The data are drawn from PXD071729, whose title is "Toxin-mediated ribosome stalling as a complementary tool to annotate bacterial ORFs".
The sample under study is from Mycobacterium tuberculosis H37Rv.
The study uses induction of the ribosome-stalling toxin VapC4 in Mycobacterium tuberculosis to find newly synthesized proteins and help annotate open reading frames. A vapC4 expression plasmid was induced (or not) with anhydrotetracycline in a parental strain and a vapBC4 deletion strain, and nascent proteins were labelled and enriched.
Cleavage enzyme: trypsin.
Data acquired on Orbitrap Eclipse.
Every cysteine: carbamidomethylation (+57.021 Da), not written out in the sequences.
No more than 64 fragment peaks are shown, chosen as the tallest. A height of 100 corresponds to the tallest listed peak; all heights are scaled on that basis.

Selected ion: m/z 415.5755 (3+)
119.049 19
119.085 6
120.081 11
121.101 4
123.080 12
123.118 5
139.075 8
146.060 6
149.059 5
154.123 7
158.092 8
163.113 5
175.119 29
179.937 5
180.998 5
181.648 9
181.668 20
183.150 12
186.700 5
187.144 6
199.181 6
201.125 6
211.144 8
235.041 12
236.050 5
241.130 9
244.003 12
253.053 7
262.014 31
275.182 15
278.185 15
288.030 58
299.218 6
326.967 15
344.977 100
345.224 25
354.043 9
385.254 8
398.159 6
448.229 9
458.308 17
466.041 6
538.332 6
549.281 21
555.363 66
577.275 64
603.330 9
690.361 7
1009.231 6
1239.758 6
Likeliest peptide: TRW[+3.9949]EIPIGLR (prob. 0.90)
Modifications: oxidation to kynurenine on W3
Molecular formula: C56H93N17O15
Explained intensity: 36%
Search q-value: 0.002
From protein: ESX-1 secretion system protein EccCb1 (eccCb1, P9WNB1)
Location: 346-355
Species: Mycobacterium tuberculosis
Peak assignments: [(555.363, "y5"), (577.275, "b4"), (175.119, "y1"), (345.224, "y3"), (549.281, "a4"), (458.308, "y4"), (278.185, "y5++"), (448.229, "b3"), (241.130, "b2-NH3"), (158.092, "y1-NH3"), (690.361, "b5"), (538.332, "y5-NH3")]